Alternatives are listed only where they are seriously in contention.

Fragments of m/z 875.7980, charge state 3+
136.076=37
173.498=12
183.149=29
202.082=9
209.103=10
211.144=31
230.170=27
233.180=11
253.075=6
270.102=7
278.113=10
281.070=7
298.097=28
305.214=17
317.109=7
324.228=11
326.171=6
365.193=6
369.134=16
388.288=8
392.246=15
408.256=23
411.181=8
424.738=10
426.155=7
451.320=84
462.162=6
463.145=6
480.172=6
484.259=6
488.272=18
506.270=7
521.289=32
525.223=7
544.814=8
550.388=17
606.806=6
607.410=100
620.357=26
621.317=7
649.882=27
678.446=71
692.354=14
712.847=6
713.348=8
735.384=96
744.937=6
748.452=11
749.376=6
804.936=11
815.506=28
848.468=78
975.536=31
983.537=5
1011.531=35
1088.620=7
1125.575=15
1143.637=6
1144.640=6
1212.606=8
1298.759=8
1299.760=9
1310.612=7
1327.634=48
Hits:
  [TMTpro]-SEVDLYNSDPLIC[Carbamidomethyl]HAGVK[TMTpro] | 99%
Elemental formula: C103[13C]14H187N25[15N]4O36S; Error: -1.7 ppm; Explained intensity: 86%; From protein: Monoglyceride lipase (Mgll, Q8R431); Taxon: Rattus norvegicus; Residues the ladder does not order: P10-L11
Peak labels: [(136.076, "immonium Y"), (183.149, "PL-CO internal"), (202.082, "NS internal"), (209.103, "HA internal"), (211.144, "PL internal"), (270.102, "C[Carbamidomethyl]H-CO internal"), (278.113, "YN internal"), (298.097, "C[Carbamidomethyl]H internal"), (305.214, "whole tag"), (317.109, "NSD internal"), (324.228, "PLI internal"), (326.171, "DPL internal"), (365.193, "HAGV internal"), (369.134, "C[Carbamidomethyl]HA internal"), (392.246, "b1"), (408.256, "y5++"), (411.181, "IC[Carbamidomethyl]H internal"), (426.155, "C[Carbamidomethyl]HAG internal"), (451.320, "y1"), (480.172, "YNSD internal"), (484.259, "PLIC[Carbamidomethyl] internal"), (488.272, "y6++"), (521.289, "b2"), (544.814, "y7++"), (550.388, "y2"), (607.410, "y3"), (620.357, "b3"), (621.317, "PLIC[Carbamidomethyl]H internal"), (649.882, "y9++"), (678.446, "y4"), (692.354, "PLIC[Carbamidomethyl]HA internal"), (735.384, "b4"), (815.506, "y5"), (848.468, "b5"), (975.536, "y6"), (983.537, "a6"), (1011.531, "b6"), (1088.620, "y7"), (1125.575, "b7"), (1212.606, "b8"), (1298.759, "y9"), (1299.760, "y9 isotope"), (1310.612, "b9-NH3"), (1327.634, "b9")]

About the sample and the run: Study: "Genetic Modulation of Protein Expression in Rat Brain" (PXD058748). This sample is of Rattus norvegicus origin. Recorded for this sample: material: whole brain. Digestion was done with trypsin. MS/MS on Orbitrap Fusion, fragmentation by HCD.